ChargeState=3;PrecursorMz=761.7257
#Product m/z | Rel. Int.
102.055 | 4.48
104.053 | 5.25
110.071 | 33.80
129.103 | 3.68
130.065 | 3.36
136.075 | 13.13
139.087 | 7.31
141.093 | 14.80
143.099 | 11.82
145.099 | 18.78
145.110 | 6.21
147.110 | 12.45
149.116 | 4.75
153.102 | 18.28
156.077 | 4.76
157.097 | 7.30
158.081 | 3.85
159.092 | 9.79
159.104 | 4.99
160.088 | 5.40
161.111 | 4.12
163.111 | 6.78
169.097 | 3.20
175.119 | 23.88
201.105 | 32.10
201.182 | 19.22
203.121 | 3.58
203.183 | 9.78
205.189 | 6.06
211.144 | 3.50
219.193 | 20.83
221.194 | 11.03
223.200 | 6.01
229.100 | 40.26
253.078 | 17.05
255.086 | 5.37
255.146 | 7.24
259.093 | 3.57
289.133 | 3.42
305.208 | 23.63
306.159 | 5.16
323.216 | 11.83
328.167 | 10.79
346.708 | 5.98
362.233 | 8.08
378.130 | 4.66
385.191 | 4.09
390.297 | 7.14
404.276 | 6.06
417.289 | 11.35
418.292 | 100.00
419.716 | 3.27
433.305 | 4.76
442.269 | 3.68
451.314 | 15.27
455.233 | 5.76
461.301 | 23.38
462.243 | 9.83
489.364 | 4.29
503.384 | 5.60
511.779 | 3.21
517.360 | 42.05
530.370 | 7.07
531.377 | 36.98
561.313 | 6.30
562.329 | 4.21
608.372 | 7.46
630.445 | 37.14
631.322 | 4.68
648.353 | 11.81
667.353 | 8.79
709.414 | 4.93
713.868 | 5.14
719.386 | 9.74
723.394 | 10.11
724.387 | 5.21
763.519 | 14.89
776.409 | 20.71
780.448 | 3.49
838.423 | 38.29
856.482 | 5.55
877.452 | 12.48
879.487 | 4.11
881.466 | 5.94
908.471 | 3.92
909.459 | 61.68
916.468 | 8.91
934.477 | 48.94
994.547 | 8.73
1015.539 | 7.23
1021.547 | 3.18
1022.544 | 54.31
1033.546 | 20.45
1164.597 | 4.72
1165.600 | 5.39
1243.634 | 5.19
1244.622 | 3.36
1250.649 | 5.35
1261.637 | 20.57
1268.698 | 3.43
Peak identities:
* 175.119 = y1 +R
* 306.159 = y2 +M
* 462.243 = y4 +GV
* 561.313 = y5 +V
* 648.353 = y6 +S
* 719.386 = y7 +A
* 776.409 = y8 +G
* 877.452 = y9 +T
* 934.477 = y10 +G
* 1033.546 = y11 +V
* 1164.597 = y12 +M
* 1261.637 = y13 +P
* 631.322 = y13(2+)
* 362.233 = b1 +[iTRAQ8plex]-G
* 461.301 = b2 +V
* 608.372 = b3 +F
* 723.394 = b4 +D
* 838.423 = b5 +D
* 909.459 = b6 +A
* 1022.544 = b7 +L
* 1250.649 = b9 +PM
* 289.133 = y2-17
* 916.468 = y10-18
* 1015.539 = y11-18
* 1243.634 = y13-18
* 1244.622 = y13-17
* 433.305 = a2
* 881.466 = a6
* 994.547 = a7
* 328.167 = internal PMV
* 378.130 = internal FDD
* 385.191 = internal PMVG
* 104.053 = imm M
* 1165.600 = y12 iso1
Rank 1: [iTRAQ8plex]-GVFDDALPMVGTGASVGVMR (confidence 0.99)
Modified residues: an iTRAQ 8-plex tag on the N-terminus; Elemental formula: C92[13C]7H163N26[15N]O30S2; Matched intensity: 38%; Cleavages seen: 18 of 19; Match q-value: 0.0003; Protein match: Vitellogenin domain-containing protein (C7M84_007465, A0A423TC99); Observed mass: 2282.155 Da

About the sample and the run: Sampled organism(s): Penaeus vannamei. Conditions of this sample: material: hepatopancreas; treatment: white spot syndrome virus infection; time: 12 h post infection. Digestion of the proteins employed trypsin. Mass spectrometer: Q Exactive HF.